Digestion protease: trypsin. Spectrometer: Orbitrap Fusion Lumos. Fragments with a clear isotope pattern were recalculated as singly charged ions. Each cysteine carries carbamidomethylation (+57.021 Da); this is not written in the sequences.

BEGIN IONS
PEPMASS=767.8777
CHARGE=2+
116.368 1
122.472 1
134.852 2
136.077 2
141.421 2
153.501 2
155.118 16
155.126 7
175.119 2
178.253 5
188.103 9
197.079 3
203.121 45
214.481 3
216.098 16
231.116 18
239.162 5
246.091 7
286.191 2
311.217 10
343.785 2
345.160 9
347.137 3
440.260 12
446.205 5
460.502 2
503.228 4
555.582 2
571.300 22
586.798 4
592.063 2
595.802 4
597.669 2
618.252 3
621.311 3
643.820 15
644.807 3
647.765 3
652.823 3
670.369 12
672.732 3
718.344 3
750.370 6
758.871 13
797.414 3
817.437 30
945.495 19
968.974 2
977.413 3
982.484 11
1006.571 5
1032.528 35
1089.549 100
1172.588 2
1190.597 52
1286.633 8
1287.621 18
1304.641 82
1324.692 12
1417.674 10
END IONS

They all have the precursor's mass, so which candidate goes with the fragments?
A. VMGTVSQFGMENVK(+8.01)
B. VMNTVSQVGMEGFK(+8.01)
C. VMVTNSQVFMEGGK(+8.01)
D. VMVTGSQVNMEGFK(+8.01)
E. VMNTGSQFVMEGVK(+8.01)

E
b and y ion matches: 5 for A, 10 for B, 5 for C, 5 for D and 18 for E.

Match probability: 99%
Fragment assignments: 155.13 y1 | 311.22 y3 | 440.26 y4 | 571.30 y5 | 670.37 y6 | 817.44 y7 | 945.50 y8 | 1032.53 y9 | 1089.55 y10 | 1190.60 y11 | 595.80 y11(2+) | 1304.64 y12 | 652.82 y12(2+) | 718.34 y13(2+) | 231.12 b2 | 345.16 b3 | 446.21 b4 | 503.23 b5 | 1172.59 y11-H2O | 586.80 y11-H2O(2+) | 1286.63 y12-H2O | 1287.62 y12-NH3 | 643.82 y12-H2O(2+) | 1417.67 y13-H2O | 203.12 a2 | 758.87 parent-H2O(2+) | 188.10 NT-CO internal | 216.10 NT internal | 246.09 MN internal | 347.14 MNT internal